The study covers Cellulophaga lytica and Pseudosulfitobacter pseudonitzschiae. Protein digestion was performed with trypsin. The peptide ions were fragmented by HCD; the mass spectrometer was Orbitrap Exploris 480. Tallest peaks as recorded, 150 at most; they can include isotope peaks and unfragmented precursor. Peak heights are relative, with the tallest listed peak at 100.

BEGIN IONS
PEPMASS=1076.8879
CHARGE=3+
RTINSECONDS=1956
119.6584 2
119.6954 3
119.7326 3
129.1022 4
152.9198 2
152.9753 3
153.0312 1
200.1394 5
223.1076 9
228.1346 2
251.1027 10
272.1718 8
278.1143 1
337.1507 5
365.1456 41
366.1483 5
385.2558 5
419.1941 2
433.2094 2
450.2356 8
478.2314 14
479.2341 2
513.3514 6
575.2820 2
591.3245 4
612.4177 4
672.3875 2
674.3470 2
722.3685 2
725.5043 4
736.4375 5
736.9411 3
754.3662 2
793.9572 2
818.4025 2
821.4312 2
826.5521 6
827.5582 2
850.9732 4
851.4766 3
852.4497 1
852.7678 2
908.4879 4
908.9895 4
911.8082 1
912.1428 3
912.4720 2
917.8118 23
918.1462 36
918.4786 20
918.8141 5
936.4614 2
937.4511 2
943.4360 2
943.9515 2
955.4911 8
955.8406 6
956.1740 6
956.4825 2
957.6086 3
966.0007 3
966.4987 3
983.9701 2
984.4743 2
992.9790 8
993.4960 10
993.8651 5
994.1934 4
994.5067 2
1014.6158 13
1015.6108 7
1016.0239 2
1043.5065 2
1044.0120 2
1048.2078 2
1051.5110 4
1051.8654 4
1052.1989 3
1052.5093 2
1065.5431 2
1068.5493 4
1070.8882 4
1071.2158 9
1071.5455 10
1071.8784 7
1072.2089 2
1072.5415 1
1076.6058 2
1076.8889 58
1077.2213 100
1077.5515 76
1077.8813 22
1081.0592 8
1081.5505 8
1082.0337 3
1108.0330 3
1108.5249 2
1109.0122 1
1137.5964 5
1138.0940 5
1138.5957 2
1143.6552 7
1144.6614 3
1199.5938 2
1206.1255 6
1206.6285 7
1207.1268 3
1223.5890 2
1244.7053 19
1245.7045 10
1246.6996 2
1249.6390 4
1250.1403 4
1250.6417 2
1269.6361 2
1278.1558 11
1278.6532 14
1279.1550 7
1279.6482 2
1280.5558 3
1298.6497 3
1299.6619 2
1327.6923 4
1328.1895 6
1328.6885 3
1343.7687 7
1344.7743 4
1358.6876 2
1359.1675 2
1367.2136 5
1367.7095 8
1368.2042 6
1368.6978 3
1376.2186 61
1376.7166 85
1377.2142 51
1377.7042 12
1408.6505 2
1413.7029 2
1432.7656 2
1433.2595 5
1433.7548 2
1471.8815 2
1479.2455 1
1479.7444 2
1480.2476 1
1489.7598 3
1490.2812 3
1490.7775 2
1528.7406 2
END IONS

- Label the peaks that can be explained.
  y(2) 272.1718, y(3) 385.2558, y(4) 513.3514, y(5) 612.4177, y(6) 725.5043, y(7) 826.5521, y(9) 1014.6158, y(10) 1143.6552, y(11) 1244.7053, y(12) 1343.7687, y(12)++ 672.3875, y(13) 1471.8815, y(13)++ 736.4375, y(14)++ 793.9572, y(15)++ 850.9732, y(16)++ 908.4879, y(17)++ 966.0007, y(19)++ 1081.0592, y(20)++ 1137.5964, y(21)++ 1206.1255, y(22)++ 1249.6390, y(23)++ 1278.1558, y(24)++ 1327.6923, y(25)++ 1376.2186, y(26)++ 1432.7656, y(27)++ 1489.7598, b(2) 251.1027, b(3) 365.1456, b(4) 478.2314, b(5) 575.2820, b(6) 674.3470, b(8) 818.4025, b(10) 1068.5493, b(11) 1199.5938, b(12) 1298.6497, b(13) 1413.7029, b(17)++ 943.4360, b(18)++ 992.9790, b(19)++ 1043.5065, b(20)++ 1108.0330, b(27)++ 1479.2455, y(23)-NH3++ 1269.6361, y(25)-H2O++ 1367.2136, b(9)-H2O 937.4511, b(10)-NH3 1051.5110, b(18)-H2O++ 983.9701, a(2) 223.1076, a(3) 337.1507, a(4) 450.2356, precursor-H2O+++ 1070.8882, precursor-NH3+++ 1071.2158, precursor+++ 1076.8889, internal NL-CO 200.1394, internal NL 228.1346, internal YN 278.1143, internal PVGSHI 591.3245, b(3) iso1 366.1483, b(4) iso1 479.2341, y(13)++ iso1 736.9411, y(7) iso1 827.5582, y(15)++ iso1 851.4766, y(16)++ iso1 908.9895, y(17)++ iso1 966.4987, b(18)-H2O++ iso1 984.4743, y(9) iso1 1015.6108, b(19)++ iso1 1044.0120, b(10)-NH3 iso1 1052.5093, precursor-NH3+++ iso1 1071.5455, precursor-NH3+++ iso2 1071.8784, precursor-NH3+++ iso3 1072.2089, precursor+++ iso1 1077.2213, precursor+++ iso2 1077.5515, precursor+++ iso3 1077.8813, b(20)++ iso1 1108.5249, y(20)++ iso1 1138.0940, y(20)++ iso2 1138.5957, y(10) iso1 1144.6614, y(21)++ iso1 1206.6285, y(21)++ iso2 1207.1268, y(11) iso1 1245.7045, y(11) iso2 1246.6996, y(22)++ iso1 1250.1403, y(22)++ iso2 1250.6417, y(23)++ iso1 1278.6532, y(23)++ iso2 1279.1550, y(23)++ iso3 1279.6482, b(12) iso1 1299.6619, y(24)++ iso1 1328.1895, y(24)++ iso2 1328.6885, y(12) iso1 1344.7743, y(25)-H2O++ iso1 1367.7095, y(25)-H2O++ iso2 1368.2042, y(25)-H2O++ iso3 1368.6978, y(25)++ iso1 1376.7166, y(25)++ iso2 1377.2142, y(25)++ iso3 1377.7042, y(26)++ iso1 1433.2595, y(26)++ iso2 1433.7548, b(27)++ iso1 1479.7444, b(27)++ iso2 1480.2476

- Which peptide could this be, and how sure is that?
  SYNLPVGSHIMVDDNDKVTEGMTLVKIPR
Confidence: 99%
Lower-ranked matches: none in contention

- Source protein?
  DNA-directed RNA polymerase subunit beta' (rpoC, F0RA29, Cellulophaga lytica), residues 1101 to 1129.

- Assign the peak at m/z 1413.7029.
  What appears at m/z 1413.7029 is b(13), namely the first 13 residues (SYNLPVGSHIMVD), charge 1+.

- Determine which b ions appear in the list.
  b2, b3, b4, b5, b6, b8, b10, b11, b12, b13, b17, b18, b19, b20 and b27.